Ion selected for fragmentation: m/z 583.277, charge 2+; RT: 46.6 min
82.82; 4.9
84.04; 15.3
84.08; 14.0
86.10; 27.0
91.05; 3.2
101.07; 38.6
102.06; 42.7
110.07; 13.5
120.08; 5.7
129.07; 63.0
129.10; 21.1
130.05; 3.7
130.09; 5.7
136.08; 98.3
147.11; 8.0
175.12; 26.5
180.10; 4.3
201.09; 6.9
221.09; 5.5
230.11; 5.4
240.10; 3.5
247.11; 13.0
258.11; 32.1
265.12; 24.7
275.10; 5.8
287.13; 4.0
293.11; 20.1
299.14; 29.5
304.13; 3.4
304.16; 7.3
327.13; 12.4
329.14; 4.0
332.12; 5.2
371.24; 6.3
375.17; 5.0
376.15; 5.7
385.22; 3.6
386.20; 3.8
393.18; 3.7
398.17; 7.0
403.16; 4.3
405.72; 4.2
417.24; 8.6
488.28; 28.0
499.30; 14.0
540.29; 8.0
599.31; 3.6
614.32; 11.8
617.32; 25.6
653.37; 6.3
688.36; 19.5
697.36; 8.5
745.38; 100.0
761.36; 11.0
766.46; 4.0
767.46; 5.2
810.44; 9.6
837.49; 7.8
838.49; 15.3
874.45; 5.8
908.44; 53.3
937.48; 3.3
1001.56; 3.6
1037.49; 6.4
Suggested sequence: GAEYGAEALER (high, 99%)
Modifications: none; Formula: C49H76N14O19; Intensity explained: 69%; Backbone bonds with an ion: 9 of 10; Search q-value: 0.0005; Residues whose order the peaks leave open: G1-A2
Fragment matches: immonium E-H2O at 84.04, immonium L/I at 86.10, a2+ at 101.07, immonium E at 102.06, b2+ at 129.07, immonium Y at 136.08, y1+ at 175.12, int(AE) at 201.09, int(YG) at 221.09, a3+ at 230.11, b3-H2O+ at 240.10, b3+ at 258.11, int(EY-CO) at 265.12, int(EY-H2O) at 275.10, y2-NH3+ at 287.13, int(EY) at 293.11, y2+ at 304.16, int(GAEA) at 329.14, b4-H2O+ at 403.16, y3+ at 417.24, y4+ at 488.28, y5-H2O+ at 599.31, y5+ at 617.32, y6+ at 688.36, y7+ at 745.38, y8+ at 908.44, y9+ at 1037.49

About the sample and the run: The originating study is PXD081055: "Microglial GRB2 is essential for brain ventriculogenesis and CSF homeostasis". Material from Mus musculus was analysed. Sample details: material: whole brain; genotype: wild type (Grb2 fl/fl control). Enzyme: trypsin. MS instrument: Q Exactive Plus | fragmentation: HCD.